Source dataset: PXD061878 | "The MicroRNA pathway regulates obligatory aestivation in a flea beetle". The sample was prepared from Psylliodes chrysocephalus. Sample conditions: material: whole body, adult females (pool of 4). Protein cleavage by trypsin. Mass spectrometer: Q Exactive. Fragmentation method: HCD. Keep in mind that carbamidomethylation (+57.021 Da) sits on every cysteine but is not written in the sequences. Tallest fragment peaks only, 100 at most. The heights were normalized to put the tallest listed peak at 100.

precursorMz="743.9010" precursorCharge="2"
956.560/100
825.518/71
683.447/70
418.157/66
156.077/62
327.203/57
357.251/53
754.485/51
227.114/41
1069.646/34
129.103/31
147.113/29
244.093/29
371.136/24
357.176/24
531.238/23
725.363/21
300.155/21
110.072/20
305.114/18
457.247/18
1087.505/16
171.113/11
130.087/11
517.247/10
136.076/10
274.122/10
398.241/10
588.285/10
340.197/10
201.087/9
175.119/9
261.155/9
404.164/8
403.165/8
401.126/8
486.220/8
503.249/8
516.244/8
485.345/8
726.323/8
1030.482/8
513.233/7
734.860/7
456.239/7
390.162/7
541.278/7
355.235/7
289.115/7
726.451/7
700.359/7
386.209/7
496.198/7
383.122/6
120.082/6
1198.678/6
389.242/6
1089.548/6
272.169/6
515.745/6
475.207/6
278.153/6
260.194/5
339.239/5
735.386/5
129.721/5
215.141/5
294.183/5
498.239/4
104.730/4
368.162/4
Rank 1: SSNELMAAPTKPLK
Certainty: 99%
PTMs: none; Chemical formula: C64H111N17O21S; Precursor error: +0.9 ppm; Backbone bonds with an ion: 10 of 13; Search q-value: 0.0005; Measured neutral mass: 1485.787 Da
Ion assignments: 129.10 y1-H2O, 130.09 y1-NH3, 147.11 y1, 244.09 internal-NE, 260.19 y2, 274.12 internal-MAA, 289.12 b3, 327.20 internal-PTK, 339.24 y3-H2O, 357.18 internal-NEL, 357.25 y3, 390.16 a4, 398.24 internal-APTK, 401.13 b4-NH3, 418.16 b4, 485.35 y4, 503.25 a5, 513.23 b5-H2O, 531.24 b5, 683.45 y6, 735.39 precursor-NH3²⁺, 754.49 y7, 825.52 y8, 956.56 y9, 1069.65 y10, 1198.68 y11